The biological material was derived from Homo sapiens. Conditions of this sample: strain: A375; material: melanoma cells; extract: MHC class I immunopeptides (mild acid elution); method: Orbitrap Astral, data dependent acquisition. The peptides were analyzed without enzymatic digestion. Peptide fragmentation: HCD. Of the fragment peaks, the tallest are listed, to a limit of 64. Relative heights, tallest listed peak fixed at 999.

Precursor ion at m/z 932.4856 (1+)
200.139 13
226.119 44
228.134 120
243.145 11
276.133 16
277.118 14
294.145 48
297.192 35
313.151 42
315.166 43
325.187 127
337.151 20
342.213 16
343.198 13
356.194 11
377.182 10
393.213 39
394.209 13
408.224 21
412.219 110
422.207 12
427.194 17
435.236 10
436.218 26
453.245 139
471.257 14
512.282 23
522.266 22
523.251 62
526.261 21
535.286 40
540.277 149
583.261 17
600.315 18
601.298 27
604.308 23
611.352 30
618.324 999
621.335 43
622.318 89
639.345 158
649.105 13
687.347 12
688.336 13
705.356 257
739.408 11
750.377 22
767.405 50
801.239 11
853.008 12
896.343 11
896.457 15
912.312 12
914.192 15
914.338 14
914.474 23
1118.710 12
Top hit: NISPGAVQF - confident
PTMs: none; Monoisotopic mass: 931.4763 Da; Error: +2.1 ppm; Bond coverage: 6 of 8; Neutral mass: 931.478 Da
Matched peaks: 294.145: y2 | 393.213: y3 | 618.324: y6 | 705.356: y7 | 228.134: b2 | 315.166: b3 | 412.219: b4 | 540.277: b6 | 639.345: b7 | 767.405: b8 | 276.133: y2-18 | 601.298: y6-17 | 687.347: y7-18 | 688.336: y7-17 | 394.209: b4-18 | 522.266: b6-18 | 523.251: b6-17 | 621.335: b7-18 | 622.318: b7-17 | 750.377: b8-17 | 200.139: a2 | 512.282: a6 | 611.352: a7 | 739.408: a8 | 914.474: prec-18 | 226.119: internal PGA | 313.151: internal SPGA | 325.187: internal PGAV | 356.194: internal GAVQ | 453.245: internal PGAVQ